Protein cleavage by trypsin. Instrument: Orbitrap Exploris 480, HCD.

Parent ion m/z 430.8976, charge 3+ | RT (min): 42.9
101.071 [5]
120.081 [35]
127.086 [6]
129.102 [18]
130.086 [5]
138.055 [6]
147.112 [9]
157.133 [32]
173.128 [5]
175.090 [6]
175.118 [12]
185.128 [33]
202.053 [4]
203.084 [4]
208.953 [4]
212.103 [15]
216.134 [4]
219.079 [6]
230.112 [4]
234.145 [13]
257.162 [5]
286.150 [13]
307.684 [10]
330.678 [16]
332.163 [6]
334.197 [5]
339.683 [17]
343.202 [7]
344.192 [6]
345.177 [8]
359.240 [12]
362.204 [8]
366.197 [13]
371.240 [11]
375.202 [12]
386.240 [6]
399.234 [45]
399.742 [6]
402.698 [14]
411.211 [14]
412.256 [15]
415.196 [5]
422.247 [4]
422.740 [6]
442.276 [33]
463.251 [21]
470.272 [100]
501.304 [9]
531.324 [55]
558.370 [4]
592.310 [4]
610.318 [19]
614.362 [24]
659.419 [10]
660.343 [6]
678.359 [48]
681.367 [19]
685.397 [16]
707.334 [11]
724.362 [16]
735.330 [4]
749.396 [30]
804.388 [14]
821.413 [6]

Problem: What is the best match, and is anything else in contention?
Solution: RELAPNFTQSK
P(correct): 99%
Other contenders: none

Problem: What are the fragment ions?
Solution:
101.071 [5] immonium Q
120.081 [35] immonium F
127.086 [6] ?
129.102 [18] y1-H2O
130.086 [5] y1-NH3
138.055 [6] ?
147.112 [9] y1
157.133 [32] internal LA-CO
173.128 [5] ?
175.090 [6] ?
175.118 [12] ?
185.128 [33] internal LA
202.053 [4] ?
203.084 [4] ?
208.953 [4] ?
212.103 [15] internal PN
216.134 [4] y2-H2O
219.079 [6] ?
230.112 [4] internal TQ
234.145 [13] y2
257.162 [5] ?
286.150 [13] b2
307.684 [10] ?
330.678 [16] ?
332.163 [6] ?
334.197 [5] ?
339.683 [17] ?
343.202 [7] ?
344.192 [6] y3-H2O
345.177 [8] y3-NH3
359.240 [12] ?
362.204 [8] y3
366.197 [13] ?
371.240 [11] a3
375.202 [12] ?
386.240 [6] ?
399.234 [45] b3
399.742 [6] ?
402.698 [14] y7-NH3++
411.211 [14] y7++
412.256 [15] ?
415.196 [5] ?
422.247 [4] ?
422.740 [6] ?
442.276 [33] a4
463.251 [21] y4
470.272 [100] b4
501.304 [9] ?
531.324 [55] ?
558.370 [4] ?
592.310 [4] y5-H2O
610.318 [19] y5
614.362 [24] ?
659.419 [10] ?
660.343 [6] ?
678.359 [48] ?
681.367 [19] b6
685.397 [16] ?
707.334 [11] y6-NH3
724.362 [16] y6
735.330 [4] ?
749.396 [30] ?
804.388 [14] y7-NH3
821.413 [6] y7

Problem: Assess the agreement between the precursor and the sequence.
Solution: m/z calculated: 430.8982. Resulting error: -1.4 ppm.

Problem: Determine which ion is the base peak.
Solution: The peak at m/z 470.272 comes from b4, that is, the first 4 residues (RELA), charge 1+.